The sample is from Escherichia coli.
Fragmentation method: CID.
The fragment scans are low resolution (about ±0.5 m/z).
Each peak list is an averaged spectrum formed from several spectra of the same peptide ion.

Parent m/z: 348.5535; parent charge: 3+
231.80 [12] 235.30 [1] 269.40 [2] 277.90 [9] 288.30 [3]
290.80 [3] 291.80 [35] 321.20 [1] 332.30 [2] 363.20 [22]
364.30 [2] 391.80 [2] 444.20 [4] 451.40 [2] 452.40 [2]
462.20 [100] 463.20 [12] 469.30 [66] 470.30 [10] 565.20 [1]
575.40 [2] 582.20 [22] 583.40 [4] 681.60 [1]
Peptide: KLNLLVTDK - 0.99
Monoisotopic mass: 1042.6386 Da; Explained intensity: 92%; Cleavages seen: 3 of 8; Protein: Glutamine--tRNA ligase (glnS, P00962); Stretches of unproven order: K1-L4, T7-K9
What each peak is: {"363.20": "y3", "462.20": "y4", "231.80": "y4(2+)", "575.40": "y5", "288.30": "y5(2+)", "469.30": "b4", "582.20": "b5", "291.80": "b5(2+)", "444.20": "y4-H2O", "452.40": "b4-NH3", "332.30": "b6-H2O(2+)", "364.30": "y3 M+1", "463.20": "y4 M+1", "470.30": "b4 M+1"}